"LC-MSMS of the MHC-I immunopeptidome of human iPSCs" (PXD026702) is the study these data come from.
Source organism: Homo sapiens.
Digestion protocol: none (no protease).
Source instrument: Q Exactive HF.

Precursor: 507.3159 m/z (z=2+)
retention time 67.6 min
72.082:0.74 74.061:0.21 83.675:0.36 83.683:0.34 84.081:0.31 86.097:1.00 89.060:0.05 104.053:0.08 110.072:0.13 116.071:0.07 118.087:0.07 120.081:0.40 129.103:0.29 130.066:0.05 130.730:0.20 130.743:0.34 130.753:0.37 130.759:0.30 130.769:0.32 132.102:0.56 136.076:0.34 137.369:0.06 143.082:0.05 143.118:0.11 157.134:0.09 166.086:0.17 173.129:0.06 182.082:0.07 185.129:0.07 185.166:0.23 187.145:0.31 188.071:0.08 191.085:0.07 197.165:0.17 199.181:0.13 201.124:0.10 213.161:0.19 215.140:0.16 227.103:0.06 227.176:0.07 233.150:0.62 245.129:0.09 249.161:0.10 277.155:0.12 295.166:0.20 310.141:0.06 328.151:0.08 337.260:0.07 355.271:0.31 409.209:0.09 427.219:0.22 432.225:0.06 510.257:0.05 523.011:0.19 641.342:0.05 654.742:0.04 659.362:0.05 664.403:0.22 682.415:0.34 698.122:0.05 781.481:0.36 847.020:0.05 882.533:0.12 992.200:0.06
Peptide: KLLPETVTI, 99%
Calculated monoisotopic mass: 1012.6168 Da
Mass error: +0.4 ppm
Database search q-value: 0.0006
From protein: Protein Njmu-R1 (C17orf75, Q9HAS0)
Position in protein: 133-141
Species: Homo sapiens
Order taken from the database: K1-L3, P4-T6
Peak annotations:
72.082	immonium V
74.061	immonium T
84.081	immonium K-NH3
86.097	immonium L/I
132.102	y1+
215.140	y2-H2O+
233.150	y2+
310.141	internal-PET-H2O
328.151	internal-PET
337.260	b3-H2O+
355.271	b3+
427.219	internal-PETV
659.362	y6+
664.403	b6-H2O+
682.415	b6+
781.481	b7+
882.533	b8+